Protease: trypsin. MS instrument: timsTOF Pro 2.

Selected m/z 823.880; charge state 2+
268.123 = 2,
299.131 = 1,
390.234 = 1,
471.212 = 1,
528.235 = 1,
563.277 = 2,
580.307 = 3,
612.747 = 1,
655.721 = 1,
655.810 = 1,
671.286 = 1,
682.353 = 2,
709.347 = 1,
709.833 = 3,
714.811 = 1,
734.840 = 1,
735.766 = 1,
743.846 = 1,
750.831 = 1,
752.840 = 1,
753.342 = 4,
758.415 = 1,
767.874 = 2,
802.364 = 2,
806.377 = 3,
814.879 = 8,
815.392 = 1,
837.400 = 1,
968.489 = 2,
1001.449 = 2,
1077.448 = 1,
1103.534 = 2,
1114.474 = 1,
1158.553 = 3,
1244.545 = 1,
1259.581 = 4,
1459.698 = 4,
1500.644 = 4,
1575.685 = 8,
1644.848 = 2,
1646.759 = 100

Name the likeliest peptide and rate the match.
AASGTTGTYQEW(+3.99)KDK 0.90

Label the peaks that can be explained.
prec (1646.759), prec-18^2 (814.879), b14 (1500.644), y10 (1259.581), y4 (580.307), y9 (1158.553), y4-17 (563.277), y3 (390.234), b14^2 (750.831), y5 (709.347), y13^2 (752.840), b7-18 (528.235), b6-18 (471.212), y13-18^2 (743.846), y6 (837.400)

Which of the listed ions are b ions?
b14.

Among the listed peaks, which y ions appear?
y3, y4, y5, y6, y9, y10 and y13.

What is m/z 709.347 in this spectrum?
That's y5 at m/z 709.347, in other words the last 5 residues (EWKDK), charge 1+.

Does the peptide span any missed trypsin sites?
Uncut after K13; total 1.